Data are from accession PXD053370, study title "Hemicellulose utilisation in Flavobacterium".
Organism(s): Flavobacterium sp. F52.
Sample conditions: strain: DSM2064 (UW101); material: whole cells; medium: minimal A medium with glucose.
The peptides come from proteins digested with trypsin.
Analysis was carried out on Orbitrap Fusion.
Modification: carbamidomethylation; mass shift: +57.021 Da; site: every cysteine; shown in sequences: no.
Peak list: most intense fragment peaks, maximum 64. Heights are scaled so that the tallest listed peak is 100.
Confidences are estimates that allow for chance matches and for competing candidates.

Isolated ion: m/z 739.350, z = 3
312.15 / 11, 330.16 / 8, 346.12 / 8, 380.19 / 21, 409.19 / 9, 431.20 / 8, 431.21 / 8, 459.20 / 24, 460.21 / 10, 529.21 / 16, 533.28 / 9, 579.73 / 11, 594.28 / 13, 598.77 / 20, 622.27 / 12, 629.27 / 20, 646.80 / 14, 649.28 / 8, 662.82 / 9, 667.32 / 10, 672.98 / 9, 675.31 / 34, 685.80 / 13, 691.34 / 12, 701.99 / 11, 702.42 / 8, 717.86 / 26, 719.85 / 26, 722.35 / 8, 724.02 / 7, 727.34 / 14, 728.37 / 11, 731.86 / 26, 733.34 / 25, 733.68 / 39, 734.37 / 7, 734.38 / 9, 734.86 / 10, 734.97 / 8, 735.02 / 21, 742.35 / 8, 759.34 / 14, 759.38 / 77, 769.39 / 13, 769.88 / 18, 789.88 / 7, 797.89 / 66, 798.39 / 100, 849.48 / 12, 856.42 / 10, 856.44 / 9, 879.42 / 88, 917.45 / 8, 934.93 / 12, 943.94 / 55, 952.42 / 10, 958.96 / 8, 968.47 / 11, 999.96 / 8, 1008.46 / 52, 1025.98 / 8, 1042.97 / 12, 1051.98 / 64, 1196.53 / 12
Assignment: LSEEYGVNKPFN[Deamidated]DDELFAK
Confidence in the match: 85%
Runners-up: none found
Monoisotopic mass: 2215.0321 Da
Intensity explained: 55%
Measured neutral mass: 2215.028 Da
Assigned peaks: 952.42 y(8), 1196.53 y(10), 598.77 y(10)^2, 662.82 y(11)^2, 719.85 y(12)^2, 769.39 y(13)^2, 797.89 y(14)^2, 879.42 y(15)^2, 943.94 y(16)^2, 1008.46 y(17)^2, 1051.98 y(18)^2, 330.16 b(3), 459.20 b(4), 622.27 b(5), 999.96 b(17)^2, 934.93 y(16)-H2O^2, 1042.97 y(18)-H2O^2, 312.15 b(3)-H2O, 431.21 a(4), 594.28 a(5), 733.34 prec-H2O^3, 733.68 prec-NH3^3, 346.12 internal SEE, 798.39 y(14)^2+i